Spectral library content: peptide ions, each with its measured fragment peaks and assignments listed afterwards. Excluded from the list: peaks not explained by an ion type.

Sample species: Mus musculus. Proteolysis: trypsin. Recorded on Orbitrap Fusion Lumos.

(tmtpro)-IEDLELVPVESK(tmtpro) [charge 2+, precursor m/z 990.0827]
305.214 ... 208 <tag ion>;
358.159 ... 37 <internal EDL>;
390.304 ... 149 <a1+>;
418.298 ... 233 <b1+>;
451.319 ... 224 <y1+>;
538.352 ... 268 <y2+>;
547.341 ... 108 <b2+>;
662.368 ... 491 <b3+>;
667.393 ... 122 <y3+>;
708.397 ... 50 <y10-NH3++>;
775.452 ... 199 <b4+>;
863.515 ... 999 <y5+>;
876.500 ... 86 <a5+>;
904.495 ... 661 <b5+>;
962.580 ... 101 <y6+>;
1017.579 ... 677 <b6+>;
1075.666 ... 58 <y7+>;
1088.655 ... 56 <a7+>;
1098.638 ... 47 <b7-H2O+>;
1116.645 ... 455 <b7+>
Match confidence: secure, 99%

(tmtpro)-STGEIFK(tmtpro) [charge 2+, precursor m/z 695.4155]
288.118 ... 35 <internal TGE>;
305.214 ... 387 <tag ion>;
364.251 ... 74 <a1+>;
392.246 ... 388 <b1+>;
451.319 ... 804 <y1+>;
465.298 ... 64 <a2+>;
493.293 ... 175 <b2+>;
550.315 ... 111 <b3+>;
598.388 ... 685 <y2+>;
651.361 ... 192 <a4+>;
679.358 ... 999 <b4+>;
711.471 ... 343 <y3+>;
764.446 ... 165 <a5+>;
792.441 ... 789 <b5+>;
822.506 ... 39 <y4-H2O+>;
840.514 ... 80 <y4+>;
897.534 ... 228 <y5+>;
911.514 ... 90 <a6+>;
939.509 ... 434 <b6+>;
998.582 ... 275 <y6+>
Match confidence: secure, 99%

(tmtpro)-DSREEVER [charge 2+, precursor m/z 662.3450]
112.087 ... 93 <imm. R-NH3>;
175.119 ... 999 <y1+>;
305.213 ... 181 <tag ion>;
403.228 ... 237 <y3+>;
420.241 ... 265 <b1+>;
532.270 ... 142 <y4+>;
653.339 ... 342 <precursor-H2O++>;
904.447 ... 876 <y7+>;
921.459 ... 149 <b5+>;
1121.575 ... 225 <a7+>;
1149.558 ... 395 <b7+>
Match confidence: probable, 85%